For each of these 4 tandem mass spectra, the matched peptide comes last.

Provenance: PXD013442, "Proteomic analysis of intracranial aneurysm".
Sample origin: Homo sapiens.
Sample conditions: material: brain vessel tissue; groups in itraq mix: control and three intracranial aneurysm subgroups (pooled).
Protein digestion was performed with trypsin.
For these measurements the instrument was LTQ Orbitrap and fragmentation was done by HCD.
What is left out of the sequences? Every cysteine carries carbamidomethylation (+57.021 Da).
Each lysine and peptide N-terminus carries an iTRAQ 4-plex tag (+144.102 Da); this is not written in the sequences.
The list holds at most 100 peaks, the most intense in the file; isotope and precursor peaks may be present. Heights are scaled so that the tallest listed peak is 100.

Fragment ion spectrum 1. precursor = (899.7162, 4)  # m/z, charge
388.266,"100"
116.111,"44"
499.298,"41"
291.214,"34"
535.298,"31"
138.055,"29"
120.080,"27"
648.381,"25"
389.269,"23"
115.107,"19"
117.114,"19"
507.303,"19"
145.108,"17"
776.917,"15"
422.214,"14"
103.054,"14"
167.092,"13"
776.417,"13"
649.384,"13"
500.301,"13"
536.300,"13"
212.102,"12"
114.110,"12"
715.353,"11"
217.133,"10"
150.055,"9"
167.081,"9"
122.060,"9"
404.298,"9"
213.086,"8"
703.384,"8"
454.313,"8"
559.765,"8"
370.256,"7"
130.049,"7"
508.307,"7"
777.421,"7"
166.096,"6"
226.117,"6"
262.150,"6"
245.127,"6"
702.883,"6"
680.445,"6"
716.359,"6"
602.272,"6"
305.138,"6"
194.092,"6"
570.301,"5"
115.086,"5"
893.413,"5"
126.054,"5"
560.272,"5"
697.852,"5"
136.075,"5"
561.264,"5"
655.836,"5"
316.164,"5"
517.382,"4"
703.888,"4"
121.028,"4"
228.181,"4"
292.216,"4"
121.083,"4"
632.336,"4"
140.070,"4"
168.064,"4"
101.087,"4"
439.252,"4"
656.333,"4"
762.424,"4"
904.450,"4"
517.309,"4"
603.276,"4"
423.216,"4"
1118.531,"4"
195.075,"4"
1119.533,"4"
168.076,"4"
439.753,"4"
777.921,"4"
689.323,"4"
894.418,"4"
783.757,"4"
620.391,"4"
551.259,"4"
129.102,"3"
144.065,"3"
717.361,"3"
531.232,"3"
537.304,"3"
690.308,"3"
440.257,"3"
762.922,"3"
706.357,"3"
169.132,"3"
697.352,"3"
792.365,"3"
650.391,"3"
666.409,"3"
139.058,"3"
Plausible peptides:
1. YNILPEKEEFPFALGVQTLPQTCDEPK | confident, 99%
Formula: C156[13C]9H255N36[15N]3O48S; Organism: Homo sapiens; Observed mass: 3594.836 Da
Identified fragments: reporter at 114.11, reporter at 115.11, reporter at 116.11, reporter at 117.11, immonium F at 120.08, immonium F isotope at 121.08, immonium Y at 136.08, tag ion at 145.11, int FP-CO at 217.13, int PQ at 226.12, int FP at 245.13, y1 at 291.21, y1 isotope at 292.22, int PFA at 316.16, y2-H2O at 370.26, y2 at 388.27, y2 isotope at 389.27, b2 at 422.21, b2 isotope at 423.22, y3-H2O at 499.30, y3-H2O isotope at 500.30, a3 at 507.30, a3 isotope at 508.31, y3 at 517.31, b3 at 535.30, b3 isotope at 536.30, b3 2nd isotope at 537.30, y8++ at 559.77, y8++ isotope at 560.27, a4 at 620.39, y4 at 632.34, b4 at 648.38, b4 isotope at 649.38, b4 2nd isotope at 650.39, b9++ at 702.88, b9++ isotope at 703.38, b9++ 2nd isotope at 703.89, b10++ at 776.42, b10++ isotope at 776.92, b10++ 2nd isotope at 777.42, b10++ 3rd isotope at 777.92, y5 at 792.37, y6 at 893.41, y6 isotope at 894.42, int PEKEEF at 904.45, y8 at 1118.53, y8 isotope at 1119.53

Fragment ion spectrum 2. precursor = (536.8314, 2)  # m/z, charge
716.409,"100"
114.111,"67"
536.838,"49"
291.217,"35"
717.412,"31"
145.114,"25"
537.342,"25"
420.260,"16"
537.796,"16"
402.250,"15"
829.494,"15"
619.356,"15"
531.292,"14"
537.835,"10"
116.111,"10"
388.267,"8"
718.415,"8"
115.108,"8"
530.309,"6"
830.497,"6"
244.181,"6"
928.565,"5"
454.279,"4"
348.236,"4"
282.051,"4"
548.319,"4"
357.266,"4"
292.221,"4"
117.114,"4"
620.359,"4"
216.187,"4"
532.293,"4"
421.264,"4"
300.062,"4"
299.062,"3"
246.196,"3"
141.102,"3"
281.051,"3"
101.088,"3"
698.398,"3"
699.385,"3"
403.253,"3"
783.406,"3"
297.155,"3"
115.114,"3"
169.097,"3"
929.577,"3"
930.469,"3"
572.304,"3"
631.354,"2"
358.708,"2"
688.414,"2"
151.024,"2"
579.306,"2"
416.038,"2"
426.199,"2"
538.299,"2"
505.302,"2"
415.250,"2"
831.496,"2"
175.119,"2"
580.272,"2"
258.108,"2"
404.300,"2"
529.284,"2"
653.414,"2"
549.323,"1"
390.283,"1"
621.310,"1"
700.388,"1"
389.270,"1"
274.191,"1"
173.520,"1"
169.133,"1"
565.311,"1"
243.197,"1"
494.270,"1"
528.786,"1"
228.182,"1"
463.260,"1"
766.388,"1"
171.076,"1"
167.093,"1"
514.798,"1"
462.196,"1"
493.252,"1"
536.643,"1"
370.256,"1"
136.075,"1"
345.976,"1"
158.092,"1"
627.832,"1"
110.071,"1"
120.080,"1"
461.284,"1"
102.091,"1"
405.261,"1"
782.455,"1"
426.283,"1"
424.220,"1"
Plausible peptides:
1. VLPAQEK | confident, 99%
Formula: C43[13C]6H85N11[15N]2O13; Organism: Homo sapiens; Observed mass: 1071.648 Da
Identified fragments: reporter at 114.11, reporter at 115.11, reporter at 115.11, reporter at 116.11, reporter at 117.11, int PA-CO at 141.10, int PA at 169.10, a1 at 216.19, b1 at 244.18, int QE at 258.11, y1-NH3 at 274.19, y1 at 291.22, y1 isotope at 292.22, int PAQ at 297.16, b2 at 357.27, y5++ at 358.71, y2-H2O at 402.25, y2-H2O isotope at 403.25, y6++ at 415.25, y2 at 420.26, y2 isotope at 421.26, int PAQE at 426.20, y3-H2O at 530.31, y3-NH3 at 531.29, y3-NH3 isotope at 532.29, parent++ at 536.84, parent++ isotope at 537.34, y3 at 548.32, y3 isotope at 549.32, y4 at 619.36, y4 isotope at 620.36, b5 at 653.41, y5-H2O at 698.40, y5-NH3 at 699.39, y5-NH3 isotope at 700.39, y5 at 716.41, y5 isotope at 717.41, y5 2nd isotope at 718.42, b6 at 782.46, y6 at 829.49, y6 isotope at 830.50, y6 2nd isotope at 831.50

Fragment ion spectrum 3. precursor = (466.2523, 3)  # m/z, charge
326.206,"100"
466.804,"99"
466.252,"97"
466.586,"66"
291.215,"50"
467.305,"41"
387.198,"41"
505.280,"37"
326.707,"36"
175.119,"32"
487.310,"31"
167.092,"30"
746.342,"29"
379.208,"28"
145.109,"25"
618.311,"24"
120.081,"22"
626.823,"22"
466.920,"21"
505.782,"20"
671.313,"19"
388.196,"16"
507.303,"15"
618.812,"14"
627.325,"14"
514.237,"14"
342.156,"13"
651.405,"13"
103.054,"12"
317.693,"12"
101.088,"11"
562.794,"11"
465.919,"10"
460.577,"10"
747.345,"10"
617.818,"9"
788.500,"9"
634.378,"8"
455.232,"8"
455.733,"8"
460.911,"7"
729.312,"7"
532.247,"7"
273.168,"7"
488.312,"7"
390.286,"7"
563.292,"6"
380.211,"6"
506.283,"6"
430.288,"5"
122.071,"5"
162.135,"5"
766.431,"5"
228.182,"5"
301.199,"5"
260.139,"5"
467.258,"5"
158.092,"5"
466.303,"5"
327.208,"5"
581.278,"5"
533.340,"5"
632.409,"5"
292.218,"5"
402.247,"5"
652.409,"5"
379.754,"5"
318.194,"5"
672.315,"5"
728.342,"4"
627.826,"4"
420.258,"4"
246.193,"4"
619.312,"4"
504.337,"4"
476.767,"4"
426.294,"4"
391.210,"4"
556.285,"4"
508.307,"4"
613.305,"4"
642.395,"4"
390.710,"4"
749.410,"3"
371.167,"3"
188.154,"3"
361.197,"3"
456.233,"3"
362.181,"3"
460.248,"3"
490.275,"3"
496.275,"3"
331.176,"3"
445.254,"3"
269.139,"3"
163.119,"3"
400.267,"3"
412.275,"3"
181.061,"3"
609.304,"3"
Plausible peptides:
1. QDGSVDFGRK | confident, 99%
Formula: C54[13C]6H97N17[15N]2O19; Organism: Homo sapiens; Observed mass: 1395.735 Da
Identified fragments: immonium F at 120.08, tag ion at 145.11, b1 at 273.17, y1 at 291.22, y1 isotope at 292.22, y4-NH3++ at 317.69, y4-NH3++ isotope at 318.19, y4++ at 326.21, y4++ isotope at 326.71, y4++ 2nd isotope at 327.21, int FGR at 361.20, b2-NH3 at 371.17, b2 at 388.20, y2-NH3 at 430.29, parent-H2O+++ at 460.25, parent-NH3+++ at 460.58, parent-NH3+++ isotope at 460.91, parent+++ at 466.25, parent+++ isotope at 466.59, parent+++ 2nd isotope at 466.92, parent+++ 3rd isotope at 467.26, y7++ at 476.77, y3-NH3 at 487.31, y3-NH3 isotope at 488.31, y8-H2O++ at 496.28, y3 at 504.34, y8++ at 505.28, y8++ isotope at 505.78, y8++ 2nd isotope at 506.28, b4-H2O at 514.24, b4 at 532.25, y9++ at 562.79, y9++ isotope at 563.29, b5-H2O at 613.31, y4-NH3 at 634.38, y4 at 651.41, y4 isotope at 652.41, b6-NH3 at 729.31, b6 at 746.34, b6 isotope at 747.35, y5-NH3 at 749.41, y5 at 766.43

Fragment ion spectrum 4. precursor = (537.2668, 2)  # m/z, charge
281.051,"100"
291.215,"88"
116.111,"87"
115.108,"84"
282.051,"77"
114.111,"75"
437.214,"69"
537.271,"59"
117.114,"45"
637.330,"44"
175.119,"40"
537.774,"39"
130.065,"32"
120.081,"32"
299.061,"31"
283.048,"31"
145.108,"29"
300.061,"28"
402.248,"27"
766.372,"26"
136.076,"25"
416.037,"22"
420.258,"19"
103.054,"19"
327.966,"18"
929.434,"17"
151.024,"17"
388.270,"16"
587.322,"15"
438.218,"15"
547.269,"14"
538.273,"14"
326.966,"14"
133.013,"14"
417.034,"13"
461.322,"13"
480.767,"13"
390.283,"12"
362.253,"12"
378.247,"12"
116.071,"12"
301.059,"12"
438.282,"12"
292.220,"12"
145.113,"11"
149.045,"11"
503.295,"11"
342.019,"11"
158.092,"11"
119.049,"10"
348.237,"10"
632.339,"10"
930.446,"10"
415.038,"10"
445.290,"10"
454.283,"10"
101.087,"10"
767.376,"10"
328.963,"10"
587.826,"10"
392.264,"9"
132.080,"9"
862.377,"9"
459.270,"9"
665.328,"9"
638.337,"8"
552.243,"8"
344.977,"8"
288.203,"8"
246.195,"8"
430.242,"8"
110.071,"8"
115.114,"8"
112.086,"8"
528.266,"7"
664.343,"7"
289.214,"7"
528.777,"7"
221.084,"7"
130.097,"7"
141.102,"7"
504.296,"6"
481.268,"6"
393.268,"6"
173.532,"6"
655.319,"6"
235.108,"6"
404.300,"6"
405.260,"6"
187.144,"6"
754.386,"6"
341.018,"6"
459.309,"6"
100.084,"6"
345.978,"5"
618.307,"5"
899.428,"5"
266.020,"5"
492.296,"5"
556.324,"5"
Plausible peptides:
1. YTLDFDR | fairly confident, 90%
Formula: C46[13C]3H72N11[15N]O15; Organism: Homo sapiens; Observed mass: 1072.519 Da
Identified fragments: immonium R-NH3 at 112.09, reporter at 114.11, reporter at 115.11, reporter at 115.11, reporter at 116.11, reporter at 117.11, immonium F at 120.08, immonium Y at 136.08, tag ion at 145.11, y1-NH3 at 158.09, y1 at 175.12, y3 at 437.21, y3 isotope at 438.22, parent-H2O++ at 528.27, parent++ at 537.27, parent++ isotope at 537.77, parent++ 2nd isotope at 538.27, y4 at 552.24, b4 at 637.33, b4 isotope at 638.34, y5 at 665.33, y6 at 766.37, y6 isotope at 767.38, b6 at 899.43